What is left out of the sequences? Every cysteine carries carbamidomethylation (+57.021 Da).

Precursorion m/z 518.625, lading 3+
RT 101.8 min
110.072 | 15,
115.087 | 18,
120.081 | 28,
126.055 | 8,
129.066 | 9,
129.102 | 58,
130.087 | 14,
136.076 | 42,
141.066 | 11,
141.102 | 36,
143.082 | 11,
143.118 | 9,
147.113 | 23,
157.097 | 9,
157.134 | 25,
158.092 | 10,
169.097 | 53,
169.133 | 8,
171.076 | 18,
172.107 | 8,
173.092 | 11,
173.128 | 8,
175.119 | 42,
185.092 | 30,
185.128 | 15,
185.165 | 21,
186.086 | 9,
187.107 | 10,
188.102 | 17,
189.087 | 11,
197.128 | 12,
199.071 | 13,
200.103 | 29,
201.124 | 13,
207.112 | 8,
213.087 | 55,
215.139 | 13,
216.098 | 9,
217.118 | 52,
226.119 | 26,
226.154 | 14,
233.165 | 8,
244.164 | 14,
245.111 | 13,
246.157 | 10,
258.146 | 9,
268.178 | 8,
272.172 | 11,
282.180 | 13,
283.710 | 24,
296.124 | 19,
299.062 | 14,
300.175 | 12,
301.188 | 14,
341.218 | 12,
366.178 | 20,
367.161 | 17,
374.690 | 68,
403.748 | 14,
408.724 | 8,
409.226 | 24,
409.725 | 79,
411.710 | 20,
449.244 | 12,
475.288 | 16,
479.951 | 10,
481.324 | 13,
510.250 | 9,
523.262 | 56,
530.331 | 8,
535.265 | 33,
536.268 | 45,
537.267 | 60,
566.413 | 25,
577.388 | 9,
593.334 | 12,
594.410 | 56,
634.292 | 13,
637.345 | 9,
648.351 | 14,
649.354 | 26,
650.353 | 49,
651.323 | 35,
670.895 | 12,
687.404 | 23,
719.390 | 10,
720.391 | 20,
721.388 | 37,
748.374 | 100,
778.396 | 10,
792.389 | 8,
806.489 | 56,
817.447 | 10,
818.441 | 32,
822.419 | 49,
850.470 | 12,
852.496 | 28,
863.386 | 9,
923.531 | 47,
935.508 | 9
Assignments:
ion	m/z
y1+	175.12
y4+	523.26
y5+	651.32
y6+	748.37
y6++	374.69
y9++	537.27
b4+	481.32
b5+	594.41
b7+	806.49
b7++	403.75
y1-NH3+	158.09
y5-NH3+	634.29
y6-NH3++	366.18
b2-NH3+	268.18
b5-NH3+	577.39
a5+	566.41
imm F	120.08
Suggested sequence: KRPVLPDPQFNSR
Posterior probability: 0.99
Not ruled out: none close
Modified residues: none
Calculated mass: 1552.8474 Da
Bond coverage: 6 of 12
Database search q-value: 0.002
Neutral mass: 1552.853 Da
Peptide ends: one end was not made by the enzyme

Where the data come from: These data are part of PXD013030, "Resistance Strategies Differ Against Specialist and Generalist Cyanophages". Proteins were cut into peptides with trypsin. Mass spectrometer: Q Exactive. Fragmentation method: HCD.